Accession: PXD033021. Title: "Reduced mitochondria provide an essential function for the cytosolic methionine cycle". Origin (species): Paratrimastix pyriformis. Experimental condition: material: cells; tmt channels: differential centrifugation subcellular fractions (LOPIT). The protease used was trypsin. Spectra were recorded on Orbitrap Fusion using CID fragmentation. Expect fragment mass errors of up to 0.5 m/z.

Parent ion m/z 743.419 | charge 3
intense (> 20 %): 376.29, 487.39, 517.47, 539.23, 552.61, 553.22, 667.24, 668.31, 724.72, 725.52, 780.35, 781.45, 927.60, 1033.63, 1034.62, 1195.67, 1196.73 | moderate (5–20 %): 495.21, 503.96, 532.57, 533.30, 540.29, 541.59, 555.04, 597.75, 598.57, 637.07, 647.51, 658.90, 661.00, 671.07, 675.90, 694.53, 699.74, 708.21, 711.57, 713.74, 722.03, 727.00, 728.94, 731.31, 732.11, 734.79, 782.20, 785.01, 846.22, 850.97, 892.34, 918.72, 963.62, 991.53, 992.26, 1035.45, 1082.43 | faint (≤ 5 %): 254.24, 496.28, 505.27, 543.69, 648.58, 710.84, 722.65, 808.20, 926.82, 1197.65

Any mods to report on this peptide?
Yes. Reportable: a TMT 6/10/11-plex tag on the N-terminus, carbamidomethylation on C7 and a TMT 6/10/11-plex tag on K15.

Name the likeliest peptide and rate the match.
[TMT6plex]-EFTTLTC[Carbamidomethyl]IPGVIQYK[TMT6plex] (99%)

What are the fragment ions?
376.29 y(1); 539.23 y(2); 667.24 y(3); 780.35 y(4); 1033.63 y(7); 517.47 y(7)^2; 708.21 b(4); 1082.43 b(7); 1195.67 b(8); 598.57 b(8)^2; 724.72 b(11)^2; 540.29 y(2) 13C; 1034.62 y(7) 13C

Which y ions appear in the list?
y1, y2, y3, y4 and y7.

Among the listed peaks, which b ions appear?
b4, b7, b8 and b11.

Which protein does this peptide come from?
Developmentally-regulated G-protein 3 (PAPYR_10559, A0ABQ8U8H5), residues 96 to 110.